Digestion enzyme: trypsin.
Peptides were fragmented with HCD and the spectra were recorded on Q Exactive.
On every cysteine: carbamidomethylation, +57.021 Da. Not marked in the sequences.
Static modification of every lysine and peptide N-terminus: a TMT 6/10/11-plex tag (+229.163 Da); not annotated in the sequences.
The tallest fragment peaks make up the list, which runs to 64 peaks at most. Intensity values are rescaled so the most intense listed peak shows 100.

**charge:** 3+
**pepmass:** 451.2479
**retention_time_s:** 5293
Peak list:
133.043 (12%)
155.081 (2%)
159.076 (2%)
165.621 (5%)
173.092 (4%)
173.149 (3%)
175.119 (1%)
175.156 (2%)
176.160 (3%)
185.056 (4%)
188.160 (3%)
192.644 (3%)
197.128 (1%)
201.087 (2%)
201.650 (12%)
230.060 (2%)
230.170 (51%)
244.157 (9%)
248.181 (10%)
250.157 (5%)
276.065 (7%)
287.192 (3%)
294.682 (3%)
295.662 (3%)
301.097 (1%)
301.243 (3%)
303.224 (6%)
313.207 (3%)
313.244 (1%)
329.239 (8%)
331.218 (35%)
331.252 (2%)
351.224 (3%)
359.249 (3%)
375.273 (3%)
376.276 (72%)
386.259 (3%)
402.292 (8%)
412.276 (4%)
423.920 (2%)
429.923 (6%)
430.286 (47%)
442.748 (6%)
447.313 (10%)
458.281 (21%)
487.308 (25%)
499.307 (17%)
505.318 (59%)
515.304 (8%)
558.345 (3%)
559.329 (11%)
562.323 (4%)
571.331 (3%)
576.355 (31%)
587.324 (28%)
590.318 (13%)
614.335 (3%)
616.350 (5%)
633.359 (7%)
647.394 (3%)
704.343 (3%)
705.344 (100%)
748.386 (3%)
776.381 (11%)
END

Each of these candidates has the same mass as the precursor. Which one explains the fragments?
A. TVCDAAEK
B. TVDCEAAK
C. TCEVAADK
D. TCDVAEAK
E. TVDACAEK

The answer is A.

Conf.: secure, 99%
Ions assigned:
376.28 → y1
505.32 → y2
576.36 → y3
647.39 → y4
331.22 → b1
430.29 → b2
590.32 → b3
705.34 → b4
776.38 → b5
359.25 → y1-NH3
487.31 → y2-H2O
244.16 → y2-H2O 2+
558.35 → y3-H2O
559.33 → y3-NH3
412.28 → b2-H2O
303.22 → a1
402.29 → a2
562.32 → a3
748.39 → a5
173.09 → internal AE-CO
201.09 → internal AE
276.07 → internal CD
133.04 → Imm-C(cam)
230.17 → intact tag